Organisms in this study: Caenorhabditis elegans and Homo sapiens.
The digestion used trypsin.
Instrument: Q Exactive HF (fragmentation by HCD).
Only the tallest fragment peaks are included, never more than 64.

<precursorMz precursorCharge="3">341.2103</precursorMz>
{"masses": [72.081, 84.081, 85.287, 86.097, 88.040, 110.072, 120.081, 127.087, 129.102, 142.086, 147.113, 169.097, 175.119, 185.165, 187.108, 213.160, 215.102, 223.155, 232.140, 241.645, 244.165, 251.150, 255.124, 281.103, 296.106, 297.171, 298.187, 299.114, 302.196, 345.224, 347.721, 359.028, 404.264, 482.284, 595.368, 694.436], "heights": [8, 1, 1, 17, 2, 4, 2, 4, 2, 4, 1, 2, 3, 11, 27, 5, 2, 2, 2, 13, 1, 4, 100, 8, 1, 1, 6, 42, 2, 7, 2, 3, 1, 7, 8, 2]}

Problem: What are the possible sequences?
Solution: DVIVLHLGR
Conf.: 0.99

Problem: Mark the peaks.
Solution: 175.119 is y1; 232.140 is y2; 345.224 is y3; 482.284 is y4; 241.645 is y4^2+; 595.368 is y5; 298.187 is y5^2+; 694.436 is y6; 347.721 is y6^2+; 404.264 is y7^2+; 215.102 is b2; 88.040 is a1; 187.108 is a2; 72.081 is immonium V; 86.097 is immonium L/I; 110.072 is immonium H

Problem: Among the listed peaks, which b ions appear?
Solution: b2.